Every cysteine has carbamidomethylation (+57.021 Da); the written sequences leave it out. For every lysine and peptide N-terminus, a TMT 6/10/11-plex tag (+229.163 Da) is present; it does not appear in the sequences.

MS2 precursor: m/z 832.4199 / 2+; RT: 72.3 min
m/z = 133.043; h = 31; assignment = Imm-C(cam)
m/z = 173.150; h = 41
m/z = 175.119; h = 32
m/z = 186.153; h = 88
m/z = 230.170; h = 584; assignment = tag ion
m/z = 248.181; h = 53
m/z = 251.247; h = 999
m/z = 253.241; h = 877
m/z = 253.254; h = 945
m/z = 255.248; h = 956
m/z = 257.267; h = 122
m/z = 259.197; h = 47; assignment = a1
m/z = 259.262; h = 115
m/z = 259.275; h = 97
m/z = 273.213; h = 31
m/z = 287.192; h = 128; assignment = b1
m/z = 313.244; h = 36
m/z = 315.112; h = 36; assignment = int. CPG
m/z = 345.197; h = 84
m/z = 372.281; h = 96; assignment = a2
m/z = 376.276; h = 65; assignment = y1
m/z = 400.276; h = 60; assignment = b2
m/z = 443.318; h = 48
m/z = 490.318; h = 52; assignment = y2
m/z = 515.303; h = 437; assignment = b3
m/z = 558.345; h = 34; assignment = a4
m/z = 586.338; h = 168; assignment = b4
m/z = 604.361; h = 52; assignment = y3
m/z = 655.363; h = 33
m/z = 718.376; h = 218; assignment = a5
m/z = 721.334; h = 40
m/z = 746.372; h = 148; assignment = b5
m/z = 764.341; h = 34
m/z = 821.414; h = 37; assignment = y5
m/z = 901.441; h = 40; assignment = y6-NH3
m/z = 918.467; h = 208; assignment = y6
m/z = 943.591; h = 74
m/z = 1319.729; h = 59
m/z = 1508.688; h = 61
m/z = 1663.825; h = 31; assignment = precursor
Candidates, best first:
1) GLDACPGCNNK [near certain, 99%]
Calculated mass: 1662.8224 Da; Mass error: +1.7 ppm; Taxon: Mytilus galloprovincialis; Measured neutral mass: 1662.825 Da; Order taken from the database: G7-C8

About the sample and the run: The sample analysed here came from Mytilus galloprovincialis. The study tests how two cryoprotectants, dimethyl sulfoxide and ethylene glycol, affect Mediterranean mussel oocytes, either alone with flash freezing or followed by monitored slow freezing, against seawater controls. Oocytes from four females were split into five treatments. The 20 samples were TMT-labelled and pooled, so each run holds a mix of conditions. Experimental condition: material: oocytes; multiplexed conditions: seawater control, DMSO 1.5 M, ethylene glycol 1.5 M, each cryoprotectant with flash freezing or monitored slow freezing; fraction: 4. The protease used was trypsin. The peptides were measured on LTQ Orbitrap Elite.